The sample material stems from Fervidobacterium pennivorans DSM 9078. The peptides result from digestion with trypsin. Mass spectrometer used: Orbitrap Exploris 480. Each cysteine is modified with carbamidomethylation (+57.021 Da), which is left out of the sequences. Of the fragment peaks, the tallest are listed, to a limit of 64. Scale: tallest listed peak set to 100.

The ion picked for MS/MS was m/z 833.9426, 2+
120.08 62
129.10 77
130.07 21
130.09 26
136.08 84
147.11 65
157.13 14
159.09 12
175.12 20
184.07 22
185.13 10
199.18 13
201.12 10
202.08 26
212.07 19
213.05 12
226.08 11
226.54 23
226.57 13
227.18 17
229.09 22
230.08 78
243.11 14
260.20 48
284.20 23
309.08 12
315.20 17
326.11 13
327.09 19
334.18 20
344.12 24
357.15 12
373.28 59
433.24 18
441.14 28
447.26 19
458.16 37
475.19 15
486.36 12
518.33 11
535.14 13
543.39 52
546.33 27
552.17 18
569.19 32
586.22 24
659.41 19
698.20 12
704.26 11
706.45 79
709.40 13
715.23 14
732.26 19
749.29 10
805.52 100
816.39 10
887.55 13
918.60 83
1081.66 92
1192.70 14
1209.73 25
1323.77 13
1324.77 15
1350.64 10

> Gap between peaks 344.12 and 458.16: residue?
Subtraction gives 114.04, which matches the residue mass of asparagine (N) (114.04).

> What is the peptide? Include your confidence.
NDNNQYIVYGILLK
ID confidence: 0.99

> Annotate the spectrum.
y1-H2O	129.10
y1-NH3	130.09
imm(Y)	136.08
y1	147.11
IL-CO internal	199.18
a2	202.08
b2-H2O	212.07
b2-NH3	213.05
IL internal	227.18
NN internal	229.09
b2	230.08
NQ internal	243.11
y2	260.20
GIL internal	284.20
b3-H2O	326.11
b3-NH3	327.09
YGI internal	334.18
b3	344.12
NNQ internal	357.15
y3	373.28
IVYG internal	433.24
b4-NH3	441.14
YGIL internal	447.26
b4	458.16
y4	486.36
y5	543.39
b5-NH3	569.19
b5	586.22
y6	706.45
b6-NH3	732.26
b6	749.29
y7	805.52
y8	918.60
y9	1081.66
y10-NH3	1192.70
y10	1209.73
y11	1323.77
y11 isotope	1324.77

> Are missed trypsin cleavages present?
None present.

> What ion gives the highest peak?
The annotation at m/z 805.52 is y7, which stands for the last 7 residues (VYGILLK), charge 1+.

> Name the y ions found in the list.
y1, y2, y3, y4, y5, y6, y7, y8, y9, y10 and y11.